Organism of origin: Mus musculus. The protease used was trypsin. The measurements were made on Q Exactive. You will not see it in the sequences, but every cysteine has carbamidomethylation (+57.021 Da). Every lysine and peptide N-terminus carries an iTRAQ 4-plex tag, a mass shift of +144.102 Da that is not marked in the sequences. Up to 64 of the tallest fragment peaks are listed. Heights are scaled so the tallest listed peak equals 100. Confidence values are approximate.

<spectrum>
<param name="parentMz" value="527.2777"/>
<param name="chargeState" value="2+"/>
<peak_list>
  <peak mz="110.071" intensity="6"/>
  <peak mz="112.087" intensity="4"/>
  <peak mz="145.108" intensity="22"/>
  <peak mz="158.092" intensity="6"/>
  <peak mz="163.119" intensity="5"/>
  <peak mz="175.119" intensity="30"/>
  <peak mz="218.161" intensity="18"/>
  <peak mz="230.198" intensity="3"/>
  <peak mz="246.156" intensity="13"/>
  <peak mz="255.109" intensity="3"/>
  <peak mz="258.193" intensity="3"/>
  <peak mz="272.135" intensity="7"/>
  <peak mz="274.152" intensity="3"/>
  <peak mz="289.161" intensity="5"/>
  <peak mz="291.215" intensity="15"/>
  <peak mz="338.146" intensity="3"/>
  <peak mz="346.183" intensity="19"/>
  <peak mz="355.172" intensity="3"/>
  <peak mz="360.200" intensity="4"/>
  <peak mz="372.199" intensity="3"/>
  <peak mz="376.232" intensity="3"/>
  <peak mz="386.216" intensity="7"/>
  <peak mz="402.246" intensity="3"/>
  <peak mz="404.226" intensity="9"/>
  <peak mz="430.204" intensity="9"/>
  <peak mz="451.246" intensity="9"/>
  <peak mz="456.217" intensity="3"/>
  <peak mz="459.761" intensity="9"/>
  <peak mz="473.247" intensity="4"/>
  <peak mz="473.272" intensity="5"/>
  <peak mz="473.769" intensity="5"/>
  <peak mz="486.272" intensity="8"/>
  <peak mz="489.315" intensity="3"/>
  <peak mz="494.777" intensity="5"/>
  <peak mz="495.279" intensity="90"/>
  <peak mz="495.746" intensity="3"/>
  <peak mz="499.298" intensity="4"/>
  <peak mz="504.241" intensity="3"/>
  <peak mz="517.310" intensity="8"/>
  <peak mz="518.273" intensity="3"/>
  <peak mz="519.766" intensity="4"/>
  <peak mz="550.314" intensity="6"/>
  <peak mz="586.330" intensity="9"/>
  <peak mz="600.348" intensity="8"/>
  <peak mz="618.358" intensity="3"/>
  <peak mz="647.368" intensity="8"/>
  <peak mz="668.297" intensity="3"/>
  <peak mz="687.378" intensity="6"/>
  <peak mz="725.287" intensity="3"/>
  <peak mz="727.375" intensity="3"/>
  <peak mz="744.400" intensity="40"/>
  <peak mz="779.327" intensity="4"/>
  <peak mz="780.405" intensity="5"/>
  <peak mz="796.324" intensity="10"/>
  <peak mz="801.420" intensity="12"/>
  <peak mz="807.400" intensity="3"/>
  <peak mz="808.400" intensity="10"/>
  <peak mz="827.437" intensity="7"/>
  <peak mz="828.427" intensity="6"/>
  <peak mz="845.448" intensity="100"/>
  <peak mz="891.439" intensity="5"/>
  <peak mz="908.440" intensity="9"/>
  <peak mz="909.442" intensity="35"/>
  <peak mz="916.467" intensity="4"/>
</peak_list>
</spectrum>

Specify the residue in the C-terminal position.
Residue: arginine (R).

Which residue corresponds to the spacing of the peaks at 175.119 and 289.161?
Observed 114.042, residue mass 114.043, matched to asparagine (N).

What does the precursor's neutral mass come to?
Subtract 1.00728 from the m/z and multiply the result by 2: 1052.541 Da.

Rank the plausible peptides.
{"TGTLTM(ox)NR": "99%"}

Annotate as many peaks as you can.
y1 +R = 175.12, y2 +N = 289.16, y7 = 808.40, b1 +T = 246.16, b3 +GT = 404.23, b4 +L = 517.31, b5 +T = 618.36, y1-17 = 158.09, y2-17 = 272.14, y3-64 = 372.20, y4-64 = 473.25, y5-64 = 586.33, y6-64 = 687.38, y7-64 = 744.40, b3-18 = 386.22, b4-18 = 499.30, b5-18 = 600.35, a1 = 218.16, a3 = 376.23, a4 = 489.32, precursor-64(2+) = 495.28, precursor-18(2+) = 518.27, imm(R-17) = 112.09, whole tag = 145.11

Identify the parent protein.
Plasma membrane calcium-transporting ATPase 4 (Atp2b4, Q6Q477), residues 468 to 475; number of other genes with the same peptide: 1.

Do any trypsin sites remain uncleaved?
It has none.

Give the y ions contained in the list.
y1, y2 and y7.